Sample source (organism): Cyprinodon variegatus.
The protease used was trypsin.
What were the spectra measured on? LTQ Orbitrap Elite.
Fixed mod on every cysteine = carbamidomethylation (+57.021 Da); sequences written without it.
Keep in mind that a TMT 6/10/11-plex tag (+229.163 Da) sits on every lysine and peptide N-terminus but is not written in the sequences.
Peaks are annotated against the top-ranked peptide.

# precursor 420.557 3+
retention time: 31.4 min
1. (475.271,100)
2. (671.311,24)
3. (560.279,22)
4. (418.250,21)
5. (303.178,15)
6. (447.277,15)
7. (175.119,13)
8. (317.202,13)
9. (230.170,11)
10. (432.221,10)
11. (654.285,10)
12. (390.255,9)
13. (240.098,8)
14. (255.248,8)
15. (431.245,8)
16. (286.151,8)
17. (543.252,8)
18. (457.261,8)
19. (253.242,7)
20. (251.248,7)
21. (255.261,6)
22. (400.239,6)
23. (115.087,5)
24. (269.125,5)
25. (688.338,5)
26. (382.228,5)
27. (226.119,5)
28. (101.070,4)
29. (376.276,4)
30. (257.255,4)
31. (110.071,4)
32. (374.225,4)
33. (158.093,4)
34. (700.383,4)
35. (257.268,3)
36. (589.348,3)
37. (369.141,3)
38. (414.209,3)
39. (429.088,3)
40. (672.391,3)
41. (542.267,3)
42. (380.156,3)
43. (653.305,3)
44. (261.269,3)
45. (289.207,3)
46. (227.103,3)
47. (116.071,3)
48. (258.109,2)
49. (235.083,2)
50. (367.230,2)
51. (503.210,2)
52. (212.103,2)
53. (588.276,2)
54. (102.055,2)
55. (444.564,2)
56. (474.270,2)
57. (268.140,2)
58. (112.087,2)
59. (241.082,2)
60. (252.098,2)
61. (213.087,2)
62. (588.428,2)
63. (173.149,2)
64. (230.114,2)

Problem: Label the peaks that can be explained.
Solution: 175.119 (y1+ +R); 303.178 (y2+ +Q); 432.221 (y3+ +E); 560.279 (y4+ +Q); 688.338 (y5+ +Q); 317.202 (b1+ +S); 418.250 (b2+ +T); 475.271 (b3+ +G); 700.383 (b5+ +PQ); 158.093 (y1-NH3+); 286.151 (y2-NH3+); 414.209 (y3-H2O+); 542.267 (y4-H2O+); 543.252 (y4-NH3+); 671.311 (y5-NH3+); 400.239 (b2-H2O+); 457.261 (b3-H2O+); 289.207 (a1+); 390.255 (a2+); 447.277 (a3+); 672.391 (a5+); 226.119 (int. PQ); 230.114 (int. QE-CO); 240.098 (int. QE-H2O); 258.109 (int. QE); 101.070 (immonium Q); 102.055 (immonium E); 112.087 (immonium R-NH3); 230.170 (whole tag)

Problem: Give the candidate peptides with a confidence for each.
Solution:
#1 STGPQQEQR | 99%

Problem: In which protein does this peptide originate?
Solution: Nipsnap homolog 3A (C. elegans) (A0A3Q2DSA3), residues 29 to 37.

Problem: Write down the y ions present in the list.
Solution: y1, y2, y3, y4 and y5.

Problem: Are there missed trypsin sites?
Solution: No, none.